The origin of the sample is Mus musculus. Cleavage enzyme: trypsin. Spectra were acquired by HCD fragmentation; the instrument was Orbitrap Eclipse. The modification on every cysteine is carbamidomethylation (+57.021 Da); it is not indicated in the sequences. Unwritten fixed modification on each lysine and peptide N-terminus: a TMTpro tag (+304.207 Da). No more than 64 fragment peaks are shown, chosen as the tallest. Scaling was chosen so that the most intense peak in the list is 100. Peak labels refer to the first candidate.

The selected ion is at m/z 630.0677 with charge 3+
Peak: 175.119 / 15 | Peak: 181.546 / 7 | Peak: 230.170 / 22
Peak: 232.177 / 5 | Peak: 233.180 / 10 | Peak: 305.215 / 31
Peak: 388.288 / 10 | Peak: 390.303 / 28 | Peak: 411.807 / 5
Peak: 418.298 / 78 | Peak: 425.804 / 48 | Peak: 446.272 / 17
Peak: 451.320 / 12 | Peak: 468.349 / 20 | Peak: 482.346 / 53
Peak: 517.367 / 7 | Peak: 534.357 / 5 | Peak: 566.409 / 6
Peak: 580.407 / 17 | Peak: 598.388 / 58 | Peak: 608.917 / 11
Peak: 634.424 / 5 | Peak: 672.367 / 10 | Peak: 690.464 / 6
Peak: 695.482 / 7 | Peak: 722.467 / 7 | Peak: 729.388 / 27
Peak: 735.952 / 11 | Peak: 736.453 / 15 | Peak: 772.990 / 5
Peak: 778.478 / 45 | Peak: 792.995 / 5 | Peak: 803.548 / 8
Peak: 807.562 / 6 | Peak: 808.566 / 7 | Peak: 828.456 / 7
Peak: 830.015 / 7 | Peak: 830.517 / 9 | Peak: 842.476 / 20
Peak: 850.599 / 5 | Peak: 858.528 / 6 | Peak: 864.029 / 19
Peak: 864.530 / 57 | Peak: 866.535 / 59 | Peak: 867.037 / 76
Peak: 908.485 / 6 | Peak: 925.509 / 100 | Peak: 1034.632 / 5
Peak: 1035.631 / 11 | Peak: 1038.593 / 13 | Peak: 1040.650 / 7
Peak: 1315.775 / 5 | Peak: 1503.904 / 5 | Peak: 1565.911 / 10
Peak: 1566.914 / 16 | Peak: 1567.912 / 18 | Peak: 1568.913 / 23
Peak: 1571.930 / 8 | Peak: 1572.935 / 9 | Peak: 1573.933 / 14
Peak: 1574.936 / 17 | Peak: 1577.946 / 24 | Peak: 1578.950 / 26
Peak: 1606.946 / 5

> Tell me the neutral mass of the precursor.
Multiplying (m/z − 1.00728) by 3 gives a neutral mass of 1887.181 Da.

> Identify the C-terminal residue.
That is arginine (R).

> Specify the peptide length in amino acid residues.
The peptide is 12 residues long.

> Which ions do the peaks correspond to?
175.119 = y1 +R, 446.272 = y4 +TLG, 672.367 = y6 +PE, 729.388 = y7 +G, 828.456 = y8 +V, 925.509 = y9 +P, 1038.593 = y10 +I, 735.952 = y11^2 +K, 418.298 = b1 +I, 850.599 = b2 +K, 425.804 = b2^2, 482.346 = b3^2 +I, 580.407 = b5^2 +PV, 608.917 = b6^2 +G, 908.485 = y9-NH3, 390.303 = a1, 305.215 = intact tag, 736.453 = y11^2 iso1

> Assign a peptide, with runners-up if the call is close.
IKIPVGPETLGR
Confidence in the match: 99%

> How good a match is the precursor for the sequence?
Computed m/z 630.0674, giving +0.5 ppm error.

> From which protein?
ATP synthase F(1) complex catalytic subunit beta, mitochondrial (Atp5f1b, P56480), residues 132 to 143.